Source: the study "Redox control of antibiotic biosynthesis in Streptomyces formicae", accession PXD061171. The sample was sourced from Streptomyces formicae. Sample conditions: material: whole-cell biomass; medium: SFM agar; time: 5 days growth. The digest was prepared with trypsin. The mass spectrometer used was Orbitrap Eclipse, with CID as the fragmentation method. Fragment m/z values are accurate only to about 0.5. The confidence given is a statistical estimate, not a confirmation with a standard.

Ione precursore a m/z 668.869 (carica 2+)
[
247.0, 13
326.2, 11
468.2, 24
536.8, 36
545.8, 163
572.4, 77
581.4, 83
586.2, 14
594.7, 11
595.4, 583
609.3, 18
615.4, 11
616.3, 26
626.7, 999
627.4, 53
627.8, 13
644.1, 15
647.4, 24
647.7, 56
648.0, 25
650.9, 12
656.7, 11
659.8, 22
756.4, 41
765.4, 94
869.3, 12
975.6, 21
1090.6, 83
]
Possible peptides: {"[TMTpro]-YLPSPLDVE": "probable"}
Mods: a TMTpro tag on the N-terminus
Theoretical neutral mass: 1335.7247 Da
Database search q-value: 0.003
Precursor neutral mass: 1335.723 Da
Residues whose order the peaks leave open: P3-S4, P5-L6, V8-E9
Assignments: b4 = 765.4, b7 = 1090.6, b2 = 581.4, y5 = 572.4, y7 = 756.4, b1 = 468.2, precursor-H2O^2 = 659.8, b6 = 975.6